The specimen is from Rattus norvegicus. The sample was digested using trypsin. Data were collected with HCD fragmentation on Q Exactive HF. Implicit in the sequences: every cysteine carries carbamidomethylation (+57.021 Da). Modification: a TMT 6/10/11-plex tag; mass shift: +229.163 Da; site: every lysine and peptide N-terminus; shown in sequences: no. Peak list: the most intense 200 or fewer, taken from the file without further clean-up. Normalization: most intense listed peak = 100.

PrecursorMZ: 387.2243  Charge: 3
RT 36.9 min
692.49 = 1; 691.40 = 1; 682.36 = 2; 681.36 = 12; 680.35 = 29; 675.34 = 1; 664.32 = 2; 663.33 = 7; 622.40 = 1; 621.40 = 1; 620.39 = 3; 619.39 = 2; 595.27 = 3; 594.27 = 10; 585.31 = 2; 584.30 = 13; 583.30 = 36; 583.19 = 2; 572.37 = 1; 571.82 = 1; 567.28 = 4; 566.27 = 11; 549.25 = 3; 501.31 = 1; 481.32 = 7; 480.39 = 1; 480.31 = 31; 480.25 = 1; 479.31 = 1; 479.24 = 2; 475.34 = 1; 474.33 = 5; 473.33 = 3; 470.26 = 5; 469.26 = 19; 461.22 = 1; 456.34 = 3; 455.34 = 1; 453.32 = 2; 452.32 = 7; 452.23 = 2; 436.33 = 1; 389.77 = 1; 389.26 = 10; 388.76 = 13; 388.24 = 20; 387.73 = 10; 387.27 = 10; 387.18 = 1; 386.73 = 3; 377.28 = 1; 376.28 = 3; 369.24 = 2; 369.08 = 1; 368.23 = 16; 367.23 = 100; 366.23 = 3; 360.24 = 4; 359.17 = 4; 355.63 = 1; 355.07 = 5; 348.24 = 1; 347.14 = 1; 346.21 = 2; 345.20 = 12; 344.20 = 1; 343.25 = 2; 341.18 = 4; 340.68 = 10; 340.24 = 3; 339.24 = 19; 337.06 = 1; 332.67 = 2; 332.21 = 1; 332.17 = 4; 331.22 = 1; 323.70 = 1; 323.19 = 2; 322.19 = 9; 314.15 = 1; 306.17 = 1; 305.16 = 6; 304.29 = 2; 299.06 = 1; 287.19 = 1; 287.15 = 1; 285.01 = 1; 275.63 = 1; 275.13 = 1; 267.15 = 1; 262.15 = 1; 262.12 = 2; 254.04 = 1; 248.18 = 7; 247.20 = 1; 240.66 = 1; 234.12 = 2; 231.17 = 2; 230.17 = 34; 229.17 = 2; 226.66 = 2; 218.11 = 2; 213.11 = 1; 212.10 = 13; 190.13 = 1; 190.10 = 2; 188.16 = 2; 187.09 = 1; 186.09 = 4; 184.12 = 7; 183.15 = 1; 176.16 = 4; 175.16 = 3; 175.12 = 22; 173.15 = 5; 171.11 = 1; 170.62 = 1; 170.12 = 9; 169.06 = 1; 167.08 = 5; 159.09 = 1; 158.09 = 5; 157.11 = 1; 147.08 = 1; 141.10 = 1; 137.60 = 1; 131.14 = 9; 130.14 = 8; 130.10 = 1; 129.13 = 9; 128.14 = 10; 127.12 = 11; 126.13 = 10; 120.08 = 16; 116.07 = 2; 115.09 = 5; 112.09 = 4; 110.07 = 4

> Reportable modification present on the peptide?
None to report.

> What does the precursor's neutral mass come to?
Applying (m/z − 1.00728) × 3 yields 1158.651 Da.

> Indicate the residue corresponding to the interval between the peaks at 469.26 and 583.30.
The spacing comes out at 114.04. That corresponds to asparagine (N), residue mass 114.04.

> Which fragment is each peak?
y1 = 175.12, y2 = 322.19, y3 = 469.26, y4 = 583.30, y5 = 680.35, y5++ = 340.68, b1 = 367.23, b1++ = 184.12, b2 = 480.31, b2++ = 240.66, b4 = 691.40, b4++ = 346.21, y1-H2O = 157.11, y1-NH3 = 158.09, y2-NH3 = 305.16, y3-NH3 = 452.23, y4-NH3 = 566.27, y5-NH3 = 663.33, y5-NH3++ = 332.17, a1 = 339.24, a2 = 452.32, internal PN = 212.10, internal NF-CO = 234.12, internal NF = 262.12, internal PNF = 359.17, immonium H = 110.07, immonium R-NH3 = 112.09, immonium F = 120.08, whole tag = 230.17, tag reporter = 126.13, tag reporter = 127.12, tag reporter = 128.14, tag reporter = 129.13, tag reporter = 130.14, tag reporter = 131.14, internal PN isotope = 213.11, whole tag isotope = 231.17, y2-NH3 isotope = 306.17, y2 isotope = 323.19, y5-NH3++ isotope = 332.67, a1 isotope = 340.24, y5++ isotope = 341.18, b1 isotope = 368.23, b1 2nd isotope = 369.24, a2 isotope = 453.32, y3 isotope = 470.26, b2 isotope = 481.32, y4-NH3 isotope = 567.28, y4 isotope = 584.30, y4 2nd isotope = 585.31, y5 isotope = 681.36, y5 2nd isotope = 682.36

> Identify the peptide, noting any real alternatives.
HLPNFFR (0.99)

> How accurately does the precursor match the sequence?
Referenced to the computed m/z of 387.2240, the error is +0.8 ppm.

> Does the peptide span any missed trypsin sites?
Missed cleavages: none.

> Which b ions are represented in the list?
b1, b2 and b4.

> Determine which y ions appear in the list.
y1, y2, y3, y4 and y5.